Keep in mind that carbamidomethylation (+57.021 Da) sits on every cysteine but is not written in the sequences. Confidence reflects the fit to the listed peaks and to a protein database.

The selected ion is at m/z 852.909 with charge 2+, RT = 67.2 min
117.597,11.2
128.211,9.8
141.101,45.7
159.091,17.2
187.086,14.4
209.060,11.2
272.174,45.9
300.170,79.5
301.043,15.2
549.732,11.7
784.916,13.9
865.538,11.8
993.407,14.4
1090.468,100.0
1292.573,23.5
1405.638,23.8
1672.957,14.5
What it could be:
- IWLTTPNAACEICR (probable)
Theoretical neutral mass: 1703.8123 Da; Explained intensity: 66%; Protein: Transcriptional regulator, NifA subfamily, Fis Family (NITMOv2_4144, A0A0K2GHW8); Protein positions: 41-54; Taxon: Nitrospira moscoviensis
Explained peaks: 1090.468 -> y9, 300.170 -> b2, 272.174 -> a2, 1405.638 -> y12, 1292.573 -> y11, 159.091 -> W immonium, 993.407 -> y8

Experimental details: The sample originates from Nitrospira moscoviensis. Conditions of this sample: run type: fraction series; strain: M-1; genome: NZ_CP011801.1; material: cells; medium: NOB mineral salts medium with nitrite; setting: membrane bioreactor, steady state; extract: soluble protein fraction, high pH reversed-phase fractionated; fraction: high pH fraction 7. Digestion of the proteins employed trypsin. Instrument of acquisition: Q Exactive.